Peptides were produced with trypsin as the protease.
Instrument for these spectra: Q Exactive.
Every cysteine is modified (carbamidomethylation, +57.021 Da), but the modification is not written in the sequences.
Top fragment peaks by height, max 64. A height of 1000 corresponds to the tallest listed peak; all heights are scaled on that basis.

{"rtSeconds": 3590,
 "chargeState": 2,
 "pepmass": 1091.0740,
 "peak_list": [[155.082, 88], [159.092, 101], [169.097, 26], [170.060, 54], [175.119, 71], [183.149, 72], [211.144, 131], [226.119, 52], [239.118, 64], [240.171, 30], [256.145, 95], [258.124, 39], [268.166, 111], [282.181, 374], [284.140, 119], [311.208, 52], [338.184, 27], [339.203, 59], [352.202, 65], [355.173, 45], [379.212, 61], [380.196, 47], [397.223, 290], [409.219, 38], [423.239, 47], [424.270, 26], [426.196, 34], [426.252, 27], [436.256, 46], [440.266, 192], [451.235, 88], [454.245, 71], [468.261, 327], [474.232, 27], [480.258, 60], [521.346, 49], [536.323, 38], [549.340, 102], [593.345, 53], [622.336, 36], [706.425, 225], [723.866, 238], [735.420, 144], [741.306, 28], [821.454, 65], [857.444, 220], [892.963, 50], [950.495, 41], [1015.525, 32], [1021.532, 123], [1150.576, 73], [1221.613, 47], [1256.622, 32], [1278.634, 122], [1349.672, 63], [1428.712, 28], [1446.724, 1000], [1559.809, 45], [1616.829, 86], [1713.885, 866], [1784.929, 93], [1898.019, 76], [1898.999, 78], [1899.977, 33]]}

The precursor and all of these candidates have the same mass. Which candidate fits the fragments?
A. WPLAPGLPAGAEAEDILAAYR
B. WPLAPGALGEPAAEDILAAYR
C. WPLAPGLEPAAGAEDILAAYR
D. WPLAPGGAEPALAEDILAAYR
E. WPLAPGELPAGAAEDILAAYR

WPLAPGLPAGAEAEDILAAYR, listed as A.

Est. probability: 99%
What each peak is: y14 at 1446.724, y17 at 1713.885, internal PLA at 282.181, b4 at 468.261, b3 at 397.223, y14^2 at 723.866, y6 at 706.425, y17^2 at 857.444, a4 at 440.266, b7 at 735.420, internal PL at 211.144, y9 at 1021.532, y12 at 1278.634, b2 at 284.140, internal PGL at 268.166, internal PLAPGL at 549.340, immonium W at 159.092, a2 at 256.145, y18 at 1784.929, internal PG at 155.082, y16 at 1616.829, y19 at 1898.019, y10 at 1150.576, internal PL-28 at 183.149, y1 at 175.119, y7 at 821.454, y13 at 1349.672, b3-18 at 379.212, y4 at 480.258, internal LAPG at 339.203, y5 at 593.345, internal APG at 226.119, y18^2 at 892.963, y11 at 1221.613, internal PLAPG at 436.256, y15 at 1559.809, y8 at 950.495, y3 at 409.219, b6 at 622.336, internal PAGAE at 426.196, y14-18 at 1428.712, y2 at 338.184, internal AP at 169.097